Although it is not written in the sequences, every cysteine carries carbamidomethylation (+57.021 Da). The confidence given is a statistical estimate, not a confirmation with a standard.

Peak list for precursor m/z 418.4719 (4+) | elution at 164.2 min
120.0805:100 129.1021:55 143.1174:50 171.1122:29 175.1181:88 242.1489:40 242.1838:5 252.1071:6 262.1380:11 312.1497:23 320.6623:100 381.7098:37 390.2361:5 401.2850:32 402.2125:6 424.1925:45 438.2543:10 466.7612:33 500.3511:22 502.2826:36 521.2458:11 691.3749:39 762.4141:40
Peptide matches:
1. ATHNPFAGLAGMLKKD (confidence 99%)
Elemental formula: C74H119N21O21S
Mass error: -1.5 ppm
Explained intensity: 60%
Bonds covered: 9 of 15
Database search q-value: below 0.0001
Order not shown by the fragments: A1-N4, G11-L13, K15-D16
Ion assignments: y2 at 262.1380, y3 at 390.2361, y6 at 691.3749, y7 at 762.4141, y7^2+ at 381.7098, y8^2+ at 438.2543, y9^2+ at 466.7612, y10^2+ at 502.2826, b4 at 424.1925, b5 at 521.2458, GL-CO internal at 143.1174, GL internal at 171.1122, AGL internal at 242.1489, LK internal at 242.1838, HN internal at 252.1071, immonium F at 120.0805

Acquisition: Biological source: Pseudomonas putida KT2440. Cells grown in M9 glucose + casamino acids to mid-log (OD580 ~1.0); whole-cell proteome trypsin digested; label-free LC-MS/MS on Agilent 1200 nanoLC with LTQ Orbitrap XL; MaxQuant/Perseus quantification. Recorded for this sample: strain: PaW85 (KT2440 isogenic); material: whole cells; genotype: rluA deletion; medium: M9 glucose + casamino acids; time: mid-log phase. Enzyme used for proteolysis: trypsin. Tandem mass spectra were obtained on LTQ Orbitrap XL.